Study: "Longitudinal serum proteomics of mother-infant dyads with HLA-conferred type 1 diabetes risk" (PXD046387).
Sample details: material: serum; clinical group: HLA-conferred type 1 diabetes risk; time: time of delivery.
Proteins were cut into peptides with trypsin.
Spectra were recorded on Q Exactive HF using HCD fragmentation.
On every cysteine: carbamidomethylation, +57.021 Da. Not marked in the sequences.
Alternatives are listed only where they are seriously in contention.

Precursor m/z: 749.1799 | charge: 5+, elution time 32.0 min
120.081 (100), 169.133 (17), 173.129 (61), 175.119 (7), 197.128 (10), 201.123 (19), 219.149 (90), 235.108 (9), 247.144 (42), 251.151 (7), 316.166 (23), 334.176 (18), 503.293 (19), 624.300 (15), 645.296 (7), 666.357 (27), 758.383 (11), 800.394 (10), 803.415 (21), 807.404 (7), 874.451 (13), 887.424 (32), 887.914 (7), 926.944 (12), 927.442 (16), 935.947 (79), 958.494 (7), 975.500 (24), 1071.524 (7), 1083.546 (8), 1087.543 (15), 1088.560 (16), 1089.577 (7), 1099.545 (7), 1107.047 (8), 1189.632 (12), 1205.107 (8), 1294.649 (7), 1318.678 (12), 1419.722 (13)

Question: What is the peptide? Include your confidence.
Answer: VFSLSGSYIHLEPVAGTLPCGHTETITAHYTLNR [confident, 99%]

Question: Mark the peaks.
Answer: 120.081 imm(F), 169.133 internal PV-CO, 173.129 internal SL-CO, 175.119 y1, 197.128 internal PV, 201.123 internal SL, 219.149 a2, 235.108 internal FS, 247.144 b2, 251.151 internal IH, 316.166 b3-H2O, 334.176 b3, 503.293 y4, 624.300 y16^3+, 666.357 y5, 803.415 y6, 807.404 y14^2+, 874.451 y7, 887.424 y15^2+, 926.944 y16-H2O^2+, 927.442 y16-NH3^2+, 935.947 y16^2+, 975.500 y8, 1071.524 y19^2+, 1107.047 y20^2+, 1189.632 y10, 1205.107 y22^2+, 1318.678 y11, 1419.722 y12

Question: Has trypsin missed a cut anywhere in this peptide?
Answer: None present.

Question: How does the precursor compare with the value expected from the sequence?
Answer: m/z calculated: 749.1797. Resulting error: +0.3 ppm.

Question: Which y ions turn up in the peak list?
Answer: y1, y4, y5, y6, y7, y8, y10, y11, y12, y14, y15, y16, y19, y20 and y22.